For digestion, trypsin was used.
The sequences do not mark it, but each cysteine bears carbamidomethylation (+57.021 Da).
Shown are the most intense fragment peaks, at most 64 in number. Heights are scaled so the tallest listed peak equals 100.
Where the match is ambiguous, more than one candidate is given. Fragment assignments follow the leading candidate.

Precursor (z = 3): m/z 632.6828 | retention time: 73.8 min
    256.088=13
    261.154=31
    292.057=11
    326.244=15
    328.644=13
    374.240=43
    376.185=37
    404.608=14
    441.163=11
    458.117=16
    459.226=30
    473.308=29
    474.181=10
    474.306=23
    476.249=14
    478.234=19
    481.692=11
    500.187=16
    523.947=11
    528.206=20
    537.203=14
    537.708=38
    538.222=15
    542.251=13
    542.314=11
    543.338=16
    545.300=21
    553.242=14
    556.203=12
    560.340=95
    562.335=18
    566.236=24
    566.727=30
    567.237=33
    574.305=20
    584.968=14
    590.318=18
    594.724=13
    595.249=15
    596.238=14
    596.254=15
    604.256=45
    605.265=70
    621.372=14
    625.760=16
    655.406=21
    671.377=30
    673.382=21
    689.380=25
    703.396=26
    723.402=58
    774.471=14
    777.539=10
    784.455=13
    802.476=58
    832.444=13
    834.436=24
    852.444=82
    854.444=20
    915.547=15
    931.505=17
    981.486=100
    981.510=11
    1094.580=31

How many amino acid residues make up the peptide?
Its length is 16 residues.

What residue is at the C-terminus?
Lysine [K].

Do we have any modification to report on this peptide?
No, none to report.

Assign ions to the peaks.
[(981.486, "y8"), (560.340, "y5"), (852.444, "y7"), (723.402, "y6"), (802.476, "b7"), (374.240, "y3"), (376.185, "internal LFD"), (1094.580, "y9"), (261.154, "y2"), (671.377, "b6-18"), (473.308, "b4"), (689.380, "b6"), (834.436, "y7-18"), (915.547, "b8"), (326.244, "b3"), (774.471, "a7"), (784.455, "b7-18")]

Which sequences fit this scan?
IVLFDTLLEEYSVLNK (99%)